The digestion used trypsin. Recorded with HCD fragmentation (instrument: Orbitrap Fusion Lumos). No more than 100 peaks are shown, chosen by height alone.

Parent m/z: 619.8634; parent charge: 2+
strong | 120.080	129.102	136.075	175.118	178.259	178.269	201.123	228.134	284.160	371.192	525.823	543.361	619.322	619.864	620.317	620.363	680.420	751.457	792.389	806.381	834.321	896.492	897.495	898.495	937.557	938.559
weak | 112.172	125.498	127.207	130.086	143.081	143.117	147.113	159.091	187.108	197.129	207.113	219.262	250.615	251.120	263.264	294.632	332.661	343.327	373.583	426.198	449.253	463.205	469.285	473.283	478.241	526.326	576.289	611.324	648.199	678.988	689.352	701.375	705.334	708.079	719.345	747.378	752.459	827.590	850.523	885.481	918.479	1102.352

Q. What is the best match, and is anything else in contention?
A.
* STISVAHLLAAR, probability 99%

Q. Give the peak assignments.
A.
y1	175.118
b3-H2O	284.160
b4-H2O	371.192
y9++	469.285
y10++	525.823
y10++ iso1	526.326
y5	543.361
parent++	619.864
parent++ iso1	620.363
y6	680.420
y7	751.457
y7 iso1	752.459
y8	850.523
y9	937.557
y9 iso1	938.559

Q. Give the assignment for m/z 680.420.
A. The peak at m/z 680.420 is y6: the last 6 residues (HLLAAR), charge 1+.

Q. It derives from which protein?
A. Family with sequence similarity 98 member A (FAM98A, A0A096NY88, Papio anubis), residues 261 to 272.

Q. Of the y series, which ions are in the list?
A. y1, y5, y6, y7, y8, y9 and y10.